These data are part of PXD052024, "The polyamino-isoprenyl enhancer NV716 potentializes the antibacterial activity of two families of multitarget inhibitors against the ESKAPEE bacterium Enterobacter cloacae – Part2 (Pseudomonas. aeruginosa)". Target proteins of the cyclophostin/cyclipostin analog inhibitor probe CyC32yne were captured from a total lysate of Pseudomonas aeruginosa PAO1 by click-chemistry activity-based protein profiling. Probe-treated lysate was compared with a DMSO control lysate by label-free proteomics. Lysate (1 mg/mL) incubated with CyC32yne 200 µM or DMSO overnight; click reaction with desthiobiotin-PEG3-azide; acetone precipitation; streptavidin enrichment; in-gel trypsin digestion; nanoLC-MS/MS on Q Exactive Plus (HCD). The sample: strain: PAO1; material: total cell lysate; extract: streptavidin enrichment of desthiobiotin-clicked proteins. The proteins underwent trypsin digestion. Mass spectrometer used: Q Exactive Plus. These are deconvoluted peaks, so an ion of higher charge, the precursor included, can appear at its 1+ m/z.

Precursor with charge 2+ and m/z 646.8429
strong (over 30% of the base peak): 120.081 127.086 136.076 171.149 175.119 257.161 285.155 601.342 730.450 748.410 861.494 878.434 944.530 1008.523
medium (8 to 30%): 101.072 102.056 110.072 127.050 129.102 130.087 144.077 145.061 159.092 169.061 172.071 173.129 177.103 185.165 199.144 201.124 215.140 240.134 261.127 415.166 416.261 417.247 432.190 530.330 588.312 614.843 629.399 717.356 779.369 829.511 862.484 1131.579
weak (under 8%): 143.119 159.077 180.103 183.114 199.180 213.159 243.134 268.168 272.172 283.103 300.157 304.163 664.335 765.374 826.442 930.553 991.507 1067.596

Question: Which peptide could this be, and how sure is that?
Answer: (cam)-NLM(ox)IFGQGAIR
Confidence in the match: strong, 85%
Could also be: -

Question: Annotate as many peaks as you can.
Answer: 101.07 = imm. Q, 120.08 = imm. F, 144.08 = a1, 172.07 = b1, 175.12 = y1, 257.16 = a2, 261.13 = int LM(ox), 285.16 = b2, 415.17 = b3-NH3, 416.26 = y4, 432.19 = b3, 601.34 = y6, 614.84 = precursor-CH4SO++, 748.41 = y7, 861.49 = y8, 944.53 = y9-CH4SO, 991.51 = y9-NH3, 1008.52 = y9

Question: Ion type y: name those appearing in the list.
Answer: y1, y4, y6, y7, y8 and y9.